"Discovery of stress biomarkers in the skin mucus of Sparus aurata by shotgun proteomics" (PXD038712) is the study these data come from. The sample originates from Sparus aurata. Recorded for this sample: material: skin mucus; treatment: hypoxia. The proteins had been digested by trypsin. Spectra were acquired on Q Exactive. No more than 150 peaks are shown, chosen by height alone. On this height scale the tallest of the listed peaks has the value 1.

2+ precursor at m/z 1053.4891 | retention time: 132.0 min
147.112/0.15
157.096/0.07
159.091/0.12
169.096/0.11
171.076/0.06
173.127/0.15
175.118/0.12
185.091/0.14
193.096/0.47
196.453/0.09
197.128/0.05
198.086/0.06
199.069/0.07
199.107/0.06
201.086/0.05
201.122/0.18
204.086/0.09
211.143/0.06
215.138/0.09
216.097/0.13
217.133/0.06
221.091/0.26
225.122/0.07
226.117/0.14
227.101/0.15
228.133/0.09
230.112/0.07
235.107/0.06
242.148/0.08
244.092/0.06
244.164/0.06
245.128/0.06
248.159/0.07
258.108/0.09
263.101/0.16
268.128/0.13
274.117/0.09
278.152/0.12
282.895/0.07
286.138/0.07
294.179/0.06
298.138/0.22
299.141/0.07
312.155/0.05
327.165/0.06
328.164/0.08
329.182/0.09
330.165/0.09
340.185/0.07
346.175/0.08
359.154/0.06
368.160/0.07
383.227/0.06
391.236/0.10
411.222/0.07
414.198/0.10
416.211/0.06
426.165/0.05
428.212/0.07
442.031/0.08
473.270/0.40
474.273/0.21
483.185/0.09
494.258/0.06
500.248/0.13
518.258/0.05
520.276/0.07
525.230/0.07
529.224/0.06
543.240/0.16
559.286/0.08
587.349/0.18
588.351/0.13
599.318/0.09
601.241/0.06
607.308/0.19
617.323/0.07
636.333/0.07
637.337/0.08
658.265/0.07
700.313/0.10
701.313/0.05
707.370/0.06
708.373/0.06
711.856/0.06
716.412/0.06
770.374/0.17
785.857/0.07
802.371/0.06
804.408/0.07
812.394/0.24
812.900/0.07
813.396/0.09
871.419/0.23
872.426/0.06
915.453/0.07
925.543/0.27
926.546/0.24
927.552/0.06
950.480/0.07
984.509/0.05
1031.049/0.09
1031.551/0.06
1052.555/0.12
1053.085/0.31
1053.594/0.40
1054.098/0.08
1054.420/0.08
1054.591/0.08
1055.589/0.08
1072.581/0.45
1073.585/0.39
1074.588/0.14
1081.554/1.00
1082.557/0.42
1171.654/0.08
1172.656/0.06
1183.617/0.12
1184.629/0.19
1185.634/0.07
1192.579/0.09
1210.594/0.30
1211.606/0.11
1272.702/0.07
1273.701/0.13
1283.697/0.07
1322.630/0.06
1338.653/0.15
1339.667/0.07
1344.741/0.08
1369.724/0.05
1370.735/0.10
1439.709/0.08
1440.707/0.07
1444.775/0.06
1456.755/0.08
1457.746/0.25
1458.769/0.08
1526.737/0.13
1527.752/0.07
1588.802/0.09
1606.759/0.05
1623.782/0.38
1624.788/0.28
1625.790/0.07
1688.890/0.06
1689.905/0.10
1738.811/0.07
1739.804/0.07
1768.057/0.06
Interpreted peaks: y1+ 147.112; y2+ 278.152; y3+ 391.236; y4+ 520.276; y5+ 607.308; y6+ 770.374; y7+ 871.419; y8+ 984.509; y9+ 1081.554; y10+ 1210.594; y11+ 1338.653; y12+ 1439.709; y13+ 1526.737; y14+ 1623.782; y14++ 812.394; y15+ 1738.811; b2+ 221.091; b3+ 368.160; b4+ 483.185; y10-H2O+ 1192.579; y14-NH3+ 1606.759; a2+ 193.096; internal PST-H2O 268.128; internal PST 286.138; internal SEL-H2O 312.155; internal SEL 330.165; internal EPL 340.185; internal TQE 359.154; internal PSTQ 414.198; internal YFD 426.165; internal PSTQE 543.240; y14++ isotope 812.900; y14++ 2nd isotope 813.396; y7+ isotope 872.426; y9+ isotope 1082.557; y10+ isotope 1211.606; y11+ isotope 1339.667; y12+ isotope 1440.707; y13+ isotope 1527.752; y14+ isotope 1624.788; y14+ 2nd isotope 1625.790; y15+ isotope 1739.804
Call: GYFDPSTQEPLTYSELMK
Certainty: 0.99
Formula: C95H140N20O32S
Calculated mass: 2104.9663 Da
Precursor mass error: -1.3 ppm
Matched intensity: 37%
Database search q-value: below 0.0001
Species: Sparus aurata
Measured neutral mass: 2104.964 Da
Residues whose order the peaks leave open: G1-Y2
Likely also present: SLQSPFTATVPASTEDVLLK (2+), giving b2+ 201.122; b3+ 329.182; b4+ 416.211; y6+ 716.412; y10+ 1072.581; y11+ 1171.654; y12+ 1272.702; y14+ 1444.775